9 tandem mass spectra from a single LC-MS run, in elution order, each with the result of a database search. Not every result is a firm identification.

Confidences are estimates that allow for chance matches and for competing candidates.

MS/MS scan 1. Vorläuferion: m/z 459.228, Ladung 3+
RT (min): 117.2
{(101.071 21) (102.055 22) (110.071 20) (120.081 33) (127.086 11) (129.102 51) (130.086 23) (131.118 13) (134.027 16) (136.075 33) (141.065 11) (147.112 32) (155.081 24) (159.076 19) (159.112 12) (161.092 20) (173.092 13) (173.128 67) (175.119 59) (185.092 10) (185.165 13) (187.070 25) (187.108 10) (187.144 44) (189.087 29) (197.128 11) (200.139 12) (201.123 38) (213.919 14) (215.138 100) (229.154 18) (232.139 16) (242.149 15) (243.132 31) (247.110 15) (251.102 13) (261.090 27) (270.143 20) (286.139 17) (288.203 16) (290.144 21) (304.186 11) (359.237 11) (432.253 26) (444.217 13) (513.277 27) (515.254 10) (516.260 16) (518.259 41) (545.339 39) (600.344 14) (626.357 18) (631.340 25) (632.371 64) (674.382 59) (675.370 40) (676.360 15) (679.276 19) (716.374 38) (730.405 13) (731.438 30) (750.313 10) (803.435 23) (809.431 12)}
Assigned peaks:
mz,ion
175.119,y1
518.259,y5
679.276,y6
750.313,y7
513.277,b5
626.357,b6
444.217,y4-NH3
102.055,imm(E)
Peptide: RGEGLLAC[Carboxymethyl]GTNAR, high, 90%
Share of listed intensity explained: 13% | Bonds covered: 5 of 12

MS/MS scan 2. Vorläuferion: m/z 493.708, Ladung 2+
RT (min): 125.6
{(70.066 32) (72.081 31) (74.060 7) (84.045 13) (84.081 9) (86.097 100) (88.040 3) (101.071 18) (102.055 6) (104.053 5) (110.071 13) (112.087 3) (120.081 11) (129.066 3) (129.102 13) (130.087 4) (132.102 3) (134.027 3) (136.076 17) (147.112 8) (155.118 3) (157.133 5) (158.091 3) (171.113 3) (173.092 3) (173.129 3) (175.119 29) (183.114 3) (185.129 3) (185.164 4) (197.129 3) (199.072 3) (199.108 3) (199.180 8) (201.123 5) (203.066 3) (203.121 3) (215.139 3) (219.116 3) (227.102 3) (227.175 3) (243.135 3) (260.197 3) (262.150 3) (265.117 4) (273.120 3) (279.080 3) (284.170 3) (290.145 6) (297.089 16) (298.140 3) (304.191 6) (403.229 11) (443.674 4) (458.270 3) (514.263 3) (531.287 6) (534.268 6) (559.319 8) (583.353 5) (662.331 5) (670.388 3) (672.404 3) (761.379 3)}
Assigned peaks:
mz,ion
175.119,y1
290.145,y2
403.229,y3
534.268,y4
662.331,y5
158.091,y1-NH3
273.120,y2-NH3
134.027,a1
297.089,a2
84.045,imm(Q-NH3)
86.097,imm(L/I)
88.040,imm(D)
101.071,imm(Q)
104.053,imm(M)
112.087,imm(R-NH3)
136.076,imm(Y)
Peptide: C[Carboxymethyl]YQMIDR, very high, 99%
Share of listed intensity explained: 47% | Bonds covered: 5 of 6

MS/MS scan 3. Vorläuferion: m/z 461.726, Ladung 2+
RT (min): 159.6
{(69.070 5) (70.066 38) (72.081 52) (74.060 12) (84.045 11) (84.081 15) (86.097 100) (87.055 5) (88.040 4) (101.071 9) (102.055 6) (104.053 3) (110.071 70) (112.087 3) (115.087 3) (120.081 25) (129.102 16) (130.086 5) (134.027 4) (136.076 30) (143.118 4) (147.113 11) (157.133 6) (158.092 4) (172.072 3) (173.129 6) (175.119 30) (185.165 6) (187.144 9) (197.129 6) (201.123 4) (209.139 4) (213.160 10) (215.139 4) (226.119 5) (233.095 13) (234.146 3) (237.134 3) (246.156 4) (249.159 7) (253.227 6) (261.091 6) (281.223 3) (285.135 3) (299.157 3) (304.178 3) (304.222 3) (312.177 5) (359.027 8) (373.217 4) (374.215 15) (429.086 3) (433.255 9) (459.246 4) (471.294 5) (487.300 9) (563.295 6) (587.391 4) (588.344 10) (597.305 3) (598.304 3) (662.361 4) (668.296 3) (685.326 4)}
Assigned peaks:
mz,ion
175.119,y1
563.295,y5
662.361,y6
261.091,b2
158.092,y1-NH3
233.095,a2
70.066,imm(P)
72.081,imm(V)
112.087,imm(R-NH3)
120.081,imm(F)
Peptide: VC[Carboxymethyl]VSGFPR, moderate, 80%

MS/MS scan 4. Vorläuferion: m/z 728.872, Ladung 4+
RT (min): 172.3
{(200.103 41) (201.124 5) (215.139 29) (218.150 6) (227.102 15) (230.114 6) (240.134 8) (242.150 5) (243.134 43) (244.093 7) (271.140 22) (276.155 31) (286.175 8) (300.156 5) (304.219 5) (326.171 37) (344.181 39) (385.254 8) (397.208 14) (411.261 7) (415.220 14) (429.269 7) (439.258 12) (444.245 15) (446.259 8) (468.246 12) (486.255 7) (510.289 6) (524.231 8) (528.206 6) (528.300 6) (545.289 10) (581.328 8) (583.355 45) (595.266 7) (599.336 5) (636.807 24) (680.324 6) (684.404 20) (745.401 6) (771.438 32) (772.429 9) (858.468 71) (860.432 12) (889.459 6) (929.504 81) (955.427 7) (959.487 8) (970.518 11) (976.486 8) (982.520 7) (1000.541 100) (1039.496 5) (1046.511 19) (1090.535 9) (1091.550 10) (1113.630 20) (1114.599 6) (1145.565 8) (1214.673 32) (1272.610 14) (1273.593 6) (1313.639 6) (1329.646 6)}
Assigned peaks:
mz,ion
276.155,y2
446.259,y4
889.459,y8
976.486,y9
1090.535,y10
200.103,b2
271.140,b3
528.300,y5-NH3
Peptide: AQAPAPPAEEPKPVEAPAANSDQTVAVKE, high, 90%
Share of listed intensity explained: 12% | Bonds covered: 7 of 28

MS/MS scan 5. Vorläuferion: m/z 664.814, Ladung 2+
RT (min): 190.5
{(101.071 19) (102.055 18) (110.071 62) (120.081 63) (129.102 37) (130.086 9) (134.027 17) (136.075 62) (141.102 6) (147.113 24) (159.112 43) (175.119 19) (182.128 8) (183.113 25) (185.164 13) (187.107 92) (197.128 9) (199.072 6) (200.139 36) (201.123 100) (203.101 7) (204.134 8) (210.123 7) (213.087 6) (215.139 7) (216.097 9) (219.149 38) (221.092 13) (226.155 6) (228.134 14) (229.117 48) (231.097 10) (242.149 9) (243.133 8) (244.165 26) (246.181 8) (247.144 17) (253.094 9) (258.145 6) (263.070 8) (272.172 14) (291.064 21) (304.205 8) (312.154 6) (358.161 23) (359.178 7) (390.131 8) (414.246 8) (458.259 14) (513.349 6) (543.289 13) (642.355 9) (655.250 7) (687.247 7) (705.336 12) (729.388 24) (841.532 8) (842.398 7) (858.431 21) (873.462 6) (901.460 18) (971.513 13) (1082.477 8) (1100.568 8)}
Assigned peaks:
mz,ion
147.113,y1
246.181,y2
458.259,y4
1082.477,y10
247.144,b2
129.102,y1-H2O
130.086,y1-NH3
219.149,a2
120.081,imm(F)
Peptide: FVASC[Carboxymethyl]GFTPDVK, high, 90%
Share of listed intensity explained: 18% | Bonds covered: 4 of 11

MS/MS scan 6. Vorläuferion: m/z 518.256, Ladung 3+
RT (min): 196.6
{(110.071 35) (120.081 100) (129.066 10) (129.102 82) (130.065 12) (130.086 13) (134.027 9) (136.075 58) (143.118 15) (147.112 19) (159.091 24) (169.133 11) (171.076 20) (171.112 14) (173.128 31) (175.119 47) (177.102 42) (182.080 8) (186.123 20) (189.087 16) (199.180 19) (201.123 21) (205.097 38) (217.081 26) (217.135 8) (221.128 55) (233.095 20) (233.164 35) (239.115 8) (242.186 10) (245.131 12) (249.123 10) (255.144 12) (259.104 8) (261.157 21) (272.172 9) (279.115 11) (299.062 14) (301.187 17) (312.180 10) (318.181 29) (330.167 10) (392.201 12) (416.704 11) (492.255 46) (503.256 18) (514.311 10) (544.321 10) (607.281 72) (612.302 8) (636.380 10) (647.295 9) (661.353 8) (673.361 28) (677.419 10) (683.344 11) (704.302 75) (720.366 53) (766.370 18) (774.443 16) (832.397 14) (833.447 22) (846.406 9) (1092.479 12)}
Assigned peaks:
mz,ion
175.119,y1
704.302,y6
832.397,y7
416.704,y7^2+
612.302,y10^2+
217.081,b2
330.167,b3
189.087,a2
392.201,int. LMF
120.081,imm(F)
Peptide: TDLMFLKPC[Carboxymethyl]SPSR, high, 85%
Share of listed intensity explained: 22% | Bonds covered: 5 of 12

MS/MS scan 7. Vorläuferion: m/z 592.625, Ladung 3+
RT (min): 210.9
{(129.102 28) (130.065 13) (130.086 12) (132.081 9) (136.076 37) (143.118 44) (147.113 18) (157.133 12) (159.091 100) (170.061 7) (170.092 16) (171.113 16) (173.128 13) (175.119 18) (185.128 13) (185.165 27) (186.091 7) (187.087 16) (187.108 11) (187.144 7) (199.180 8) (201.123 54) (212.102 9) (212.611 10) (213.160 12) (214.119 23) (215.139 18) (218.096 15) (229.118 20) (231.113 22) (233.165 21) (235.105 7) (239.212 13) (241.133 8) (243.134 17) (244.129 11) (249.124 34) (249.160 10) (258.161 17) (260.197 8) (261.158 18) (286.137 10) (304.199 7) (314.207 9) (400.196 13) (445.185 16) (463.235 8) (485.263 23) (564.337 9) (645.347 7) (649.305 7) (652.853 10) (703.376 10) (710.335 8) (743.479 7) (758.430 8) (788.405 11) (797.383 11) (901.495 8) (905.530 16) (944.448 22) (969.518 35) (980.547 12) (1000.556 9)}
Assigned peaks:
mz,ion
147.113,y1
260.197,y2
758.430,y6
969.518,y8
485.263,y8^2+
129.102,y1-H2O
130.086,y1-NH3
445.185,b3-H2O
249.124,a2
400.196,int. WVN
159.091,imm(W)
Peptide: EFWVNMPNLM[Oxidation]THLK, high, 90%
Share of listed intensity explained: 28% | Bonds covered: 4 of 13

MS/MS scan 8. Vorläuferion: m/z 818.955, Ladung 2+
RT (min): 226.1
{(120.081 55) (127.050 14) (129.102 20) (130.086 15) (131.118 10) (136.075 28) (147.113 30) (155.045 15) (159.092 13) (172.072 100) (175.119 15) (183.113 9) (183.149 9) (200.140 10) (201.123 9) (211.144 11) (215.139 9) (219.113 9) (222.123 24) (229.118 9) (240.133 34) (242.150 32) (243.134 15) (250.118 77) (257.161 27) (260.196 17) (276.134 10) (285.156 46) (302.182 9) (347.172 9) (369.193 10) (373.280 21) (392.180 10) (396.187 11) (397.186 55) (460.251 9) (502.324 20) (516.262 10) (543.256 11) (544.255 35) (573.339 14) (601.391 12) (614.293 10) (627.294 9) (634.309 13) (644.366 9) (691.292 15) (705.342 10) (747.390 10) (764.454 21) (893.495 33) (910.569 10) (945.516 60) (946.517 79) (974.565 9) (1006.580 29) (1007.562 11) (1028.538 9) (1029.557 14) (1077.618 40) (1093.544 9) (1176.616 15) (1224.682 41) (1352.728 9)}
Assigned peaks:
mz,ion
147.113,y1
260.196,y2
373.280,y3
502.324,y4
601.391,y5
764.454,y6
893.495,y7
1006.580,y8
1077.618,y9
1224.682,y10
172.072,b2
285.156,b3
129.102,y1-H2O
130.086,y1-NH3
155.045,b2-NH3
396.187,b4-NH3
543.256,b5-NH3
614.293,b6-NH3
257.161,a3
201.123,int. VE-CO
215.139,int. IE-CO
219.113,int. FA
229.118,int. VE
242.150,int. IQ
243.134,int. IE
276.134,int. QF
347.172,int. QFA
392.180,int. EYV
460.251,int. IQFA
120.081,imm(F)
136.075,imm(Y)
Peptide: GNIQFAIEYVELLK, very high, 99%
Share of listed intensity explained: 53% | Bonds covered: 12 of 13

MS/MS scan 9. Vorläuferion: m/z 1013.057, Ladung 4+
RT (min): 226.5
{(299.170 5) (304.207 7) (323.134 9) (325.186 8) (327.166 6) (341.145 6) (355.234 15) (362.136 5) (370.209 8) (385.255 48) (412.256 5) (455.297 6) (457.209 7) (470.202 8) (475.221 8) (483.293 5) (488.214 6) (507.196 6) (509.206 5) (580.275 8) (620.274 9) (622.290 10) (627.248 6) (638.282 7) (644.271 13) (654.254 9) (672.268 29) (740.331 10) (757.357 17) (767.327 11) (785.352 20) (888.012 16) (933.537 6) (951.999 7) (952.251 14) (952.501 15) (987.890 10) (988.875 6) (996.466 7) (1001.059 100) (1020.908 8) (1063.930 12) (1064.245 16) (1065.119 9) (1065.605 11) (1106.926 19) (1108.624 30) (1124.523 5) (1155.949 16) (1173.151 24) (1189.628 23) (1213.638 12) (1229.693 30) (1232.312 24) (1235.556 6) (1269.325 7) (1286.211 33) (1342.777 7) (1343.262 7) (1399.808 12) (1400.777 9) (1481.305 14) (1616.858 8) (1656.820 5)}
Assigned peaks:
mz,ion
385.255,y3
888.012,y16^2+
1001.059,y18^2+
1065.119,y19^2+
1108.624,y20^2+
1173.151,y21^2+
1229.693,y22^2+
1286.211,y23^2+
1342.777,y24^2+
1399.808,y25^2+
933.537,y25^3+
1481.305,y26^2+
987.890,y26^3+
1020.908,y27^3+
1063.930,y28^3+
1106.926,y29^3+
1155.949,y30^3+
1189.628,y31^3+
1232.312,y33^3+
355.234,b3
412.256,b4
483.293,b5
455.297,a5
299.170,int. LQG
325.186,int. PQV
370.209,int. LQGA
Peptide: LLQGATFEEVYNIILESKPEPQVELVVSRPIGDIPR, very high, 99%
Share of listed intensity explained: 58% | Bonds covered: 18 of 35

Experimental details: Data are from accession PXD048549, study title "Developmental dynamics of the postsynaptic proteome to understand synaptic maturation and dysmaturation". Species in the dataset: Callithrix jacchus and Mus musculus. Sample details: health: normal; time: adult; extract: postsynaptic density fraction. Digestion: trypsin. MS instrument: Q Exactive HF-X | fragmentation: HCD.